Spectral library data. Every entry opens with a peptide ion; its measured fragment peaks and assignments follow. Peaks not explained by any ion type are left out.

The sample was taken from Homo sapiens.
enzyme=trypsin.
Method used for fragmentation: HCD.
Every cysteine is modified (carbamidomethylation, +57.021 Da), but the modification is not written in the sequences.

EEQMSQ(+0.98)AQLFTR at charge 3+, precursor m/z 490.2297
{120.081, 111} "F immonium";{175.119, 200} "y1";{199.071, 103} "int SQ(+0.98)-H2O";{200.103, 105} "int AQ";{217.082, 107} "int SQ(+0.98)";{241.082, 154} "b2-H2O";
{258.108, 65} "int EQ";{259.139, 83} "y2-NH3";{276.166, 241} "y2";{288.118, 51} "int SQ(+0.98)A";{323.687, 119} "y5-H2O++";{369.140, 568} "b3-H2O";
{387.150, 203} "b3";{406.209, 47} "y3-NH3";{423.234, 999} "y3";{500.181, 109} "b4-H2O";{518.192, 65} "b4";{536.319, 962} "y4";
{587.212, 99} "b5-H2O";{647.351, 285} "y5-NH3";{664.377, 353} "y5";{716.255, 108} "b6-H2O";{718.385, 75} "y6-NH3";{734.265, 106} "b6";
{735.413, 197} "y6";{951.489, 52} "y8"
Estimated confidence: very strong